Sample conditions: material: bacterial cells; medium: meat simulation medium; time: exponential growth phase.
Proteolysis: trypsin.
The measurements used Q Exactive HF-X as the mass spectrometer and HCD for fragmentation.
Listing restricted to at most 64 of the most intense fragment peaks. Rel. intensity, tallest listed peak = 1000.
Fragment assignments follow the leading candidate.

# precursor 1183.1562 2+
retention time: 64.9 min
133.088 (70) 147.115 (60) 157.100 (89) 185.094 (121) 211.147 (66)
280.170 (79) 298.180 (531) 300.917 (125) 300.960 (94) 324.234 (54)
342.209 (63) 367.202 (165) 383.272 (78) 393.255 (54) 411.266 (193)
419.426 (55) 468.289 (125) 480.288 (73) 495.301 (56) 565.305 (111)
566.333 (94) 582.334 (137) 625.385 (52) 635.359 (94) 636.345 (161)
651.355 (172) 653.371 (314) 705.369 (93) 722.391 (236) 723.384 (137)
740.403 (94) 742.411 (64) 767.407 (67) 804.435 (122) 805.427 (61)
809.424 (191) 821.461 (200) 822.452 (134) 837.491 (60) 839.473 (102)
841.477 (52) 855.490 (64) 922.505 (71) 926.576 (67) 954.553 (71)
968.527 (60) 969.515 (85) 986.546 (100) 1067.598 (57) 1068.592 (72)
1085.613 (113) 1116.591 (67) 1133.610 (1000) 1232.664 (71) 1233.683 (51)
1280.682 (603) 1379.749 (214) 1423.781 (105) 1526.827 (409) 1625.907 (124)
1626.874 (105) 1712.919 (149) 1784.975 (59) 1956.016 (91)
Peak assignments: 147.115 (y1 +K) | 367.202 (y3 +GY) | 480.288 (y4 +I) | 651.355 (y6 +GN) | 722.391 (y7 +A) | 809.424 (y8 +S) | 922.505 (y9 +L) | 1133.610 (y11 +PN) | 1280.682 (y12 +F) | 1379.749 (y13 +V) | 1526.827 (y14 +F) | 1712.919 (y16 +SV) | 185.094 (b2 +SP) | 298.180 (b3 +L) | 411.266 (b4 +L) | 468.289 (b5 +G) | 582.334 (b6 +N) | 653.371 (b7 +A) | 740.403 (b8 +S) | 839.473 (b9 +V) | 986.546 (b10 +F) | 1085.613 (b11 +V) | 705.369 (y7-NH3) | 1116.591 (y11-NH3) | 280.170 (b3-H2O) | 393.255 (b4-H2O) | 565.305 (b6-NH3) | 635.359 (b7-H2O) | 636.345 (b7-NH3) | 723.384 (b8-NH3) | 821.461 (b9-H2O) | 822.452 (b9-NH3) | 968.527 (b10-H2O) | 969.515 (b10-NH3) | 1067.598 (b11-H2O) | 1068.592 (b11-NH3) | 1626.874 (b16-NH3) | 157.100 (a2) | 383.272 (a4) | 211.147 (PL internal) | 324.234 (PLL internal) | 495.301 (PLLGN internal)
Proposed sequence: SPLLGNASVFVFPNLSAGNIGYK [near certain]
Molecular formula: C110H169N27O31
Monoisotopic mass: 2364.2478 Da
Backbone bonds with an ion: 18 of 22
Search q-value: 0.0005
Protein match: Phosphate acetyltransferase (pta, A0A1D2L2U4)
Measured neutral mass: 2364.298 Da
Cleavage: one end was not made by the enzyme
Order taken from the database: S1-P2, P13-N14, G18-N19, G21-Y22